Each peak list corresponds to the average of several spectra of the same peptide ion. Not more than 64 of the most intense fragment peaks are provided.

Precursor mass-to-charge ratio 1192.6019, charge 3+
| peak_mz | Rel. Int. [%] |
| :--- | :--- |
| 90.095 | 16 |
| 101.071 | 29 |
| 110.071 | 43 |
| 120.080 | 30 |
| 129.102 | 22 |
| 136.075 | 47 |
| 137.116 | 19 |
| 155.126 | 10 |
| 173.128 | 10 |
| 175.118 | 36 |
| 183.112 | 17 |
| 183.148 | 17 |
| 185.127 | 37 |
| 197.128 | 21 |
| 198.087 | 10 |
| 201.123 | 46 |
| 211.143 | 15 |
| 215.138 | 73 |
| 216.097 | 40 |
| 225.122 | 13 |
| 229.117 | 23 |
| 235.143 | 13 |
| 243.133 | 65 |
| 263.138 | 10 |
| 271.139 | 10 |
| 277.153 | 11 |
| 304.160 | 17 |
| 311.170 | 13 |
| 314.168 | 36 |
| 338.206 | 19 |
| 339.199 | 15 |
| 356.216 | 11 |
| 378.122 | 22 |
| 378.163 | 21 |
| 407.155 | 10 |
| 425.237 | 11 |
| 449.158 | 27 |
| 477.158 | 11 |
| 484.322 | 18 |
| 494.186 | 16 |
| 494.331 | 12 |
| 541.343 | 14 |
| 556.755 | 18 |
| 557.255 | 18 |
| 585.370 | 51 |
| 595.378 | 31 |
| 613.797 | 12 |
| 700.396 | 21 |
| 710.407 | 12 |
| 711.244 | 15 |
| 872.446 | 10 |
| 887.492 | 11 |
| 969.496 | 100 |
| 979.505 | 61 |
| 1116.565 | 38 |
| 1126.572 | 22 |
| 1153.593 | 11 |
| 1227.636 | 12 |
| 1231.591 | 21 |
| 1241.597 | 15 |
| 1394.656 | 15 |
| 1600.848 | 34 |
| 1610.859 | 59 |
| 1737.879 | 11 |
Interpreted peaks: [(101.07, "imm. Q"), (110.07, "imm. H"), (175.12, "y1+"), (201.12, "a2+"), (229.12, "b2+"), (887.49, "y7+"), (1116.57, "y28+++")]
Peptide call: EVLPPQHNC[Carbamidomethyl]LHQLW[Trp->Kynurenin]SALSTTEKDQLEQITR, uncertain

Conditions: Organism: Escherichia coli. The technique used to fragment the peptides was HCD.